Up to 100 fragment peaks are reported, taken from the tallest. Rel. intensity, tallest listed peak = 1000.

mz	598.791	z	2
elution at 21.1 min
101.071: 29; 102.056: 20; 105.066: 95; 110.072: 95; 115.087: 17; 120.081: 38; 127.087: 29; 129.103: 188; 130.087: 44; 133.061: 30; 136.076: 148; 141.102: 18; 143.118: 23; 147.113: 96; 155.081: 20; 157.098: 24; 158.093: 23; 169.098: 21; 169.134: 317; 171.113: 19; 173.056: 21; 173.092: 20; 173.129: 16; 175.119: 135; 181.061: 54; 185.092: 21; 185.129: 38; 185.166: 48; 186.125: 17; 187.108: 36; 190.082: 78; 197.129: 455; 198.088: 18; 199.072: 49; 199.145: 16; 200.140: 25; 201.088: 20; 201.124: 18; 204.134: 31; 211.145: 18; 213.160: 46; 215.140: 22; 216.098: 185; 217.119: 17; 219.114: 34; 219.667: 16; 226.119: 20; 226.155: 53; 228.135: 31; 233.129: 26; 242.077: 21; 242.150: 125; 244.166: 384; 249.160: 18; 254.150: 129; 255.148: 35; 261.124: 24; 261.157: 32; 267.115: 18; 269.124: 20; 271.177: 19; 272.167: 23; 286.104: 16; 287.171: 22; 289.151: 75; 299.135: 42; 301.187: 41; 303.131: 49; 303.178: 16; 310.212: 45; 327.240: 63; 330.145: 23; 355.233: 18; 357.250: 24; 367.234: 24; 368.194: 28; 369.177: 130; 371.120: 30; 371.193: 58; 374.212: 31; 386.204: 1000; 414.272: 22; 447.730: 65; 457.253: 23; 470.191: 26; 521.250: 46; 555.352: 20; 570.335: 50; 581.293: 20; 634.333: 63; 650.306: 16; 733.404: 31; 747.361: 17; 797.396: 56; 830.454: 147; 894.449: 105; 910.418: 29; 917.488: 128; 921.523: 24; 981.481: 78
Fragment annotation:
175.119  y1
303.178  y3
374.212  y4
521.250  y5
261.124  y5++
634.333  y6
797.396  y7
894.449  y8
447.730  y8++
981.481  y9
216.098  b2
303.131  b3
158.093  y1-NH3
457.253  y5-CH4SO
570.335  y6-CH4SO
733.404  y7-CH4SO
830.454  y8-CH4SO
917.488  y9-CH4SO
198.088  b2-H2O
199.072  b2-NH3
286.104  b3-NH3
101.071  imm. Q
136.076  imm. Y
Plausible peptides:
  SQSPYLM[+15.9949]AGAR: 0.99
Molecular formula: C50H81N15O17S
Monoisotopic mass: 1195.5656 Da
Explained intensity: 24%
Cleavages seen: 8 of 10
Peptide ends: one end was not made by the enzyme
Order not fixed by the main ion series: S1-Q2, G9-A10

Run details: The protein sample was treated with trypsin for digestion. The spectra were recorded on Q Exactive.